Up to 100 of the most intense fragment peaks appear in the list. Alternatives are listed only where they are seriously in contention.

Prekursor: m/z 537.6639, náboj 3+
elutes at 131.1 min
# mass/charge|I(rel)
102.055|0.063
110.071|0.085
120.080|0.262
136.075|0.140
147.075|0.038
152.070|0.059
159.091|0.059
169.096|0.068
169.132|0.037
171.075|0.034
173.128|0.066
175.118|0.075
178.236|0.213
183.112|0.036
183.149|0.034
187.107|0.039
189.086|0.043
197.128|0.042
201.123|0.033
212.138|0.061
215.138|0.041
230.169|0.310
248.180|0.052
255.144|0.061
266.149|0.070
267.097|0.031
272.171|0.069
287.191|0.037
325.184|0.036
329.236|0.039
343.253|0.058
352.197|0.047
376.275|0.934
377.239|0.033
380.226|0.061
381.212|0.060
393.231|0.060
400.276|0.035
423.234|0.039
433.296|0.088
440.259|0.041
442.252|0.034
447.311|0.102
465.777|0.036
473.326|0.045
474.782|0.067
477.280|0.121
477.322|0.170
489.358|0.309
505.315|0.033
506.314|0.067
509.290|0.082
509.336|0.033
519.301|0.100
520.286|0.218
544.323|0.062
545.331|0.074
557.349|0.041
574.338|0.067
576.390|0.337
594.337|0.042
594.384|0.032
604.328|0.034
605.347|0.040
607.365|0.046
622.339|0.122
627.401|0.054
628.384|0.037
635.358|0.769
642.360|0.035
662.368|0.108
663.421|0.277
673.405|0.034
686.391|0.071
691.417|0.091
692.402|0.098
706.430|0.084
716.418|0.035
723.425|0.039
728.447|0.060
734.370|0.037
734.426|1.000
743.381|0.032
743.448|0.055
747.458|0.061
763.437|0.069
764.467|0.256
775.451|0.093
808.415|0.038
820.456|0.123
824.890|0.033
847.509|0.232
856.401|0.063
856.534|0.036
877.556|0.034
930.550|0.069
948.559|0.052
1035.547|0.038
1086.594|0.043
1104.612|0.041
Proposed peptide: (+229.16)-YIEVITSSIK(+229.16)
Estimated confidence: 0.99
Molecular formula: C69[13C]8H129N13[15N]2O21
Explained intensity: 53%
Backbone bonds with an ion: 9 of 9
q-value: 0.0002
Stretches of unproven order: none
Fragment ions:
Imm-E 102.055
Imm-Y 136.075
TS-H2O internal 171.075
SI-CO internal 173.128
SI-H2O internal 183.112
TS internal 189.086
IT-H2O internal 197.128
SI internal 201.123
IT internal 215.138
intact tag 230.169
y(1) 376.275
b(1) 393.231
y(2) 489.358
b(2) 506.314
y(3) 576.390
a(3) 607.365
b(3) 635.358
y(4) 663.421
a(4) 706.430
b(4)-H2O 716.418
b(4) 734.426
y(5) 764.467
b(5) 847.509
y(6) 877.556
b(6)-H2O 930.550
b(6) 948.559
b(8)-H2O 1104.612

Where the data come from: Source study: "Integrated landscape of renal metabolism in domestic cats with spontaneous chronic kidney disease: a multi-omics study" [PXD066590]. The sample material stems from Felis catus. The sample: material: kidney cortex. The enzyme used for digestion was trypsin. The instrument in this experiment was Orbitrap Fusion Lumos.